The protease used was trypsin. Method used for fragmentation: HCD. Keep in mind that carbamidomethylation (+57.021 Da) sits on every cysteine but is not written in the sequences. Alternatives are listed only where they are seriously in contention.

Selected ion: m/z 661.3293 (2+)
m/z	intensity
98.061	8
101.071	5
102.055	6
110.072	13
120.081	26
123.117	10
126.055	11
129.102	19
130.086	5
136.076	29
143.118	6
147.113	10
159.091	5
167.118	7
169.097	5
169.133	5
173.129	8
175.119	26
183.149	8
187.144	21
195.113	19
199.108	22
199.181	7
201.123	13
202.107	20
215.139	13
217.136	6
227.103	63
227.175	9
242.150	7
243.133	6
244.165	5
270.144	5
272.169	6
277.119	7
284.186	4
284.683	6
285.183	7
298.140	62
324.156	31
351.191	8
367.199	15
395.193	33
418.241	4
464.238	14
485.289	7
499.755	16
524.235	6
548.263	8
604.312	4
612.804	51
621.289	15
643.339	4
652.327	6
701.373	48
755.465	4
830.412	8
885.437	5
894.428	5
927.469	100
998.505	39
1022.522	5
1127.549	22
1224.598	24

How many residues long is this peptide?
The peptide has 12 residues.

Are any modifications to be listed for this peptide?
No, none to report.

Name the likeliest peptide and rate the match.
PPEAPEPWSGVR (prob. 99%)

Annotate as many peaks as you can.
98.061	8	?
101.071	5	?
102.055	6	imm(E)
110.072	13	?
120.081	26	?
123.117	10	?
126.055	11	?
129.102	19	?
130.086	5	?
136.076	29	?
143.118	6	?
147.113	10	?
159.091	5	imm(W)
167.118	7	a2
169.097	5	internal AP
169.133	5	?
173.129	8	?
175.119	26	y1
183.149	8	?
187.144	21	?
195.113	19	b2
199.108	22	internal PE-CO
199.181	7	?
201.123	13	?
202.107	20	?
215.139	13	?
217.136	6	?
227.103	63	internal PE
227.175	9	?
242.150	7	?
243.133	6	?
244.165	5	?
270.144	5	?
272.169	6	?
277.119	7	?
284.186	4	?
284.683	6	?
285.183	7	?
298.140	62	internal PEA
324.156	31	b3
351.191	8	y6++
367.199	15	a4
395.193	33	b4
418.241	4	y4
464.238	14	y8++
485.289	7	?
499.755	16	y9++
524.235	6	internal PEAPE
548.263	8	?
604.312	4	?
612.804	51	y11++
621.289	15	b6
643.339	4	?
652.327	6	parent-H2O++
701.373	48	y6
755.465	4	?
830.412	8	y7
885.437	5	?
894.428	5	?
927.469	100	y8
998.505	39	y9
1022.522	5	?
1127.549	22	y10
1224.598	24	y11

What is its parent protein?
Acylcarnitine hydrolase (Ces2c, Q91WG0), residues 77 to 88 (not unique: other genes encoding it, 4).

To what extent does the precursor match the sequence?
The mass error is -1.7 ppm, as the calculated m/z is 661.3304.

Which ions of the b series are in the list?
b2, b3, b4 and b6.